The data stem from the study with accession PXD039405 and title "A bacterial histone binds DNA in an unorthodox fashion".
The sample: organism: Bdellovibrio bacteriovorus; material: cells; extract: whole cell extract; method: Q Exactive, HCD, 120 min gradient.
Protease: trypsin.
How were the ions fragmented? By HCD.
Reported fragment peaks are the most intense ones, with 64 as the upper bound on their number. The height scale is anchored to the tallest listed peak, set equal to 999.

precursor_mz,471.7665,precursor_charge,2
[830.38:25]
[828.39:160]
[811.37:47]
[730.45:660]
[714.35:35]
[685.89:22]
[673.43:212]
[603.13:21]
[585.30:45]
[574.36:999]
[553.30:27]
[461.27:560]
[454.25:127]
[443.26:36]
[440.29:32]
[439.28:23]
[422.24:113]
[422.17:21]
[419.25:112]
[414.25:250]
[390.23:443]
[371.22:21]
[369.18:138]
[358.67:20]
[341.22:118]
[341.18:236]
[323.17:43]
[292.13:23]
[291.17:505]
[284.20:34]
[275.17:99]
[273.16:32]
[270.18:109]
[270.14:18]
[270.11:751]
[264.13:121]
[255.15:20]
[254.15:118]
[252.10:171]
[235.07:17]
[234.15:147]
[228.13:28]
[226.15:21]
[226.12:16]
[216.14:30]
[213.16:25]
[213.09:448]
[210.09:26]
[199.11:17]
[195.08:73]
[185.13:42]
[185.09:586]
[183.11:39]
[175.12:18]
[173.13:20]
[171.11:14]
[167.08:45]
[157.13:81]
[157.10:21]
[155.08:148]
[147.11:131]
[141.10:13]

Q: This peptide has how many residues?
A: 10 amino acid residues.

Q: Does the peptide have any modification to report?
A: No, there is none to report.

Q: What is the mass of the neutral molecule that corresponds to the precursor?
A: 941.518 Da, the result of (m/z minus 1.00728) times 2.

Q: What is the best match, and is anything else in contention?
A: DPGVIAVGSK - 0.99

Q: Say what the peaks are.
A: y1 (147.11); internal-PG (155.08); internal-GV (157.10); internal-IA-CO (157.13); internal-AV (171.11); a2 (185.09); internal-IA (185.13); b2-H2O (195.08); b2 (213.09); internal-VI (213.16); y2-H2O (216.14); internal-AVG (228.13); y2 (234.15); b3-H2O (252.10); internal-PGV (254.15); b3 (270.11); internal-GVI (270.18); y3-H2O (273.16); internal-VIA (284.20); y3 (291.17); a4 (341.18); internal-GVIA (341.22); b4 (369.18); y4 (390.23); y9 2+ (414.25); y5-H2O (443.26); y5 (461.27); b6 (553.30); y6 (574.36); y7 (673.43); y8 (730.45)